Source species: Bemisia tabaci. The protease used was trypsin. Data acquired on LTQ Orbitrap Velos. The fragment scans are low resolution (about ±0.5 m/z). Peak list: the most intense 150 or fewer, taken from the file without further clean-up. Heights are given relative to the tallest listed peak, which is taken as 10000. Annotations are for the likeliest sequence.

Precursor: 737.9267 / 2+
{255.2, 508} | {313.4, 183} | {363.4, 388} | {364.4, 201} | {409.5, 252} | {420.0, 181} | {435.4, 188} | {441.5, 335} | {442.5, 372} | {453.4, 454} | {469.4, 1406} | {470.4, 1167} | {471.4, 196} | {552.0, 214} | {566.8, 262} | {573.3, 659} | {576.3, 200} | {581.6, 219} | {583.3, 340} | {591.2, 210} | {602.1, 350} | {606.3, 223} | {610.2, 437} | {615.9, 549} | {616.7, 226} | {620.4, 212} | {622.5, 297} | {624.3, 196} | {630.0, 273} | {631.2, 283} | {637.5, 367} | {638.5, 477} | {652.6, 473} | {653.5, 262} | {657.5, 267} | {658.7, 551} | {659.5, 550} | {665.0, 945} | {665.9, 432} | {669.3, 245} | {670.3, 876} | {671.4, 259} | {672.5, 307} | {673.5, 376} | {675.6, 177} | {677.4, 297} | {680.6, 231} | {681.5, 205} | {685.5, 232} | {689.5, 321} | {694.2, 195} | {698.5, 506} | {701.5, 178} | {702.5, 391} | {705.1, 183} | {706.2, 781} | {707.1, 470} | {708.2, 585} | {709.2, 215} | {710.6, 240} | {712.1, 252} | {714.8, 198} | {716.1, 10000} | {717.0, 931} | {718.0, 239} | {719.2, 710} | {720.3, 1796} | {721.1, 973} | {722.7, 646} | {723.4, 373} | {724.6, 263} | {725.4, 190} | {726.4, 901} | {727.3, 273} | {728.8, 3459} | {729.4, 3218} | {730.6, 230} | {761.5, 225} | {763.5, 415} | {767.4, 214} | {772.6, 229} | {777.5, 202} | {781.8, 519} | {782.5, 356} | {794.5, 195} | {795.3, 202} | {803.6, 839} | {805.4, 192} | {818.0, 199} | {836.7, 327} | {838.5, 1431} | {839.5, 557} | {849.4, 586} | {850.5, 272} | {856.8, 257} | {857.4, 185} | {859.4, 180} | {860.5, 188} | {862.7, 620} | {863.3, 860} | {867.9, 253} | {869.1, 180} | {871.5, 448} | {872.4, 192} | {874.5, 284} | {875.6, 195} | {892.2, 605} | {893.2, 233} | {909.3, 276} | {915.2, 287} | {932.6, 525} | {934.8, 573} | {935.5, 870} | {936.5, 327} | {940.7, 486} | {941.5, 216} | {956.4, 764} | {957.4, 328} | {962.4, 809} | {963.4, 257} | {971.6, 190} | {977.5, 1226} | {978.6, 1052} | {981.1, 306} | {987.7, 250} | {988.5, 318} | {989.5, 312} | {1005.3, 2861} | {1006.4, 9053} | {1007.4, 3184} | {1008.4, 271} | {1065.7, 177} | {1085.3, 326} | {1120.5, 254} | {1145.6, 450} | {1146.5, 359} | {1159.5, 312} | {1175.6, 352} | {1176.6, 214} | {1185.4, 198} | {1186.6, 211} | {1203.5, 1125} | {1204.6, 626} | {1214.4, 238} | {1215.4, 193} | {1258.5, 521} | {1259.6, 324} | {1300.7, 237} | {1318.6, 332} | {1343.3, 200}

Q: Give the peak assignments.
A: 583.3 -> y5 | 670.3 -> y6 +S | 838.5 -> y8 +PA | 1006.4 -> y10 +PA | 469.4 -> b4 | 1005.3 -> b10 | 1203.5 -> b12 +PT | 1300.7 -> b13 +P | 620.4 -> b6-NH3 | 977.5 -> a10 | 728.8 -> prec-H2O++ | 671.4 -> y6 iso1 | 839.5 -> y8 iso1 | 1007.4 -> y10 iso1 | 1204.6 -> b12 iso1

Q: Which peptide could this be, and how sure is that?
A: AQLRPAPASLPTPR (99%)